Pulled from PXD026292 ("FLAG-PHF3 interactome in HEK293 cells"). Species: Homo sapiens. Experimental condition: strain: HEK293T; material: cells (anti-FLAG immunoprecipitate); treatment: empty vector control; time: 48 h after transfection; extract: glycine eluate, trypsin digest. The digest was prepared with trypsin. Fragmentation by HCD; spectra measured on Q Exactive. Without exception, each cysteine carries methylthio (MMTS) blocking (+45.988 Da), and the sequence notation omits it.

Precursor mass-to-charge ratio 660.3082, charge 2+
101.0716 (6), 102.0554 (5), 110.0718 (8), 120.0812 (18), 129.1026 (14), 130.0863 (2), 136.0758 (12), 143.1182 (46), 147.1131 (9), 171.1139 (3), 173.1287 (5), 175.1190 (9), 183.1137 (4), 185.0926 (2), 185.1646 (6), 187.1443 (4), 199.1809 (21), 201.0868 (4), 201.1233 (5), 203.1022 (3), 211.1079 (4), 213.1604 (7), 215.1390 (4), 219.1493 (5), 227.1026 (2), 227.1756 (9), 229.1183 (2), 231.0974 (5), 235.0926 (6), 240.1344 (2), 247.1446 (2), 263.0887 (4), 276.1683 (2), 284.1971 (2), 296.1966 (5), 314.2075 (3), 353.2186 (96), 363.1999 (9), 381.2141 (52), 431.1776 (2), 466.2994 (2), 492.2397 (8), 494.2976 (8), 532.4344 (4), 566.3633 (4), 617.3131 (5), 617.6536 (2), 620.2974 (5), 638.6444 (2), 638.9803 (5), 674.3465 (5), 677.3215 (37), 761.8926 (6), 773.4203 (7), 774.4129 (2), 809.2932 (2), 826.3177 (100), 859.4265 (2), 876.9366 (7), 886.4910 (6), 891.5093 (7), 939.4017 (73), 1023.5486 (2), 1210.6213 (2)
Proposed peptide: [Gln->pyro-Glu]-QVGIICGQESTR (0.99)
Modified residues: cyclisation to pyroglutamate on the N-terminus | Chemical formula: C53H90N16O19S2 | Theoretical neutral mass: 1318.6010 Da | Precursor mass error: +0.7 ppm | Backbone bonds with an ion: 9 of 11 | Taxon: Homo sapiens
Explained peaks: 175.1190: y1; 276.1683: y2; 363.1999: y3; 492.2397: y4; 620.2974: y5; 677.3215: y6; 826.3177: y7; 939.4017: y8; 211.1079: b2; 381.2141: b4; 494.2976: b5; 809.2932: y7-NH3; 183.1137: a2; 240.1344: a3; 353.2186: a4; 466.2994: a5; 143.1182: int GI-CO; 171.1139: int GI; 199.1809: int II-CO; 227.1756: int II; 235.0926: int IC-CO; 263.0887: int IC; 284.1971: int GII; 101.0716: Q immonium; 102.0554: E immonium